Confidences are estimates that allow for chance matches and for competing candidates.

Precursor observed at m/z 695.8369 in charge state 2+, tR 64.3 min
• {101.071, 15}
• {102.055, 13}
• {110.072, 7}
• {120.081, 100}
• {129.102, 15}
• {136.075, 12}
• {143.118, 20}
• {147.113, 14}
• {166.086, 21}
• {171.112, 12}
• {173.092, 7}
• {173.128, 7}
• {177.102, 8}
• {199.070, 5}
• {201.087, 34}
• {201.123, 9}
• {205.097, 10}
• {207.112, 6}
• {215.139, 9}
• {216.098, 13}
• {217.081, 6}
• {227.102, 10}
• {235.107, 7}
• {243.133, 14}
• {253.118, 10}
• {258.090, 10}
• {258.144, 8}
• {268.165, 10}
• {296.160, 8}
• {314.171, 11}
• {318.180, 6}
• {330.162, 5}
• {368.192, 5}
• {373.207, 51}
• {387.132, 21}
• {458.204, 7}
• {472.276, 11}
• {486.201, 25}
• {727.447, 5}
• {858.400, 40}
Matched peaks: imm. Q = 101.071, imm. E = 102.055, imm. F = 120.081, y1-18 = 129.102, a2 = 143.118, y1 = 147.113, b2 = 171.112, int. GF-28 = 177.102, int. GF = 205.097, int. FS-28 = 207.112, int. SQ = 216.098, int. PE = 227.102, int. FS = 235.107, int. PC[+57.0215] = 258.090, y2-18 = 258.144, b3 = 318.180, y3 = 373.207, int. PC[+57.0215]E = 387.132, y4 = 472.276, int. PC[+57.0215]EV = 486.201, y7 = 858.400
Candidate peptides:
1. IGFSQPC[+57.0215]EVPEK	0.99
Modified residues: carbamidomethylation on C7 | Elemental formula: C61H95N15O20S | Calculated monoisotopic mass: 1389.6599 Da | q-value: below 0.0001 | Protein match: Titin isoform X1 (ttn.1, A0AC58GHJ4) | Position in protein: 13992-14003 | Precursor neutral mass: 1389.659 Da | Residues whose order the peaks leave open: I1-G2, S4-Q5, P6-E8, P10-E11

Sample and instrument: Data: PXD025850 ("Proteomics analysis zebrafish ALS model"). The material is from Danio rerio. Sample details: material: whole larvae; time: 6 days post fertilization. Proteins were proteolysed with trypsin. MS instrument: Q Exactive.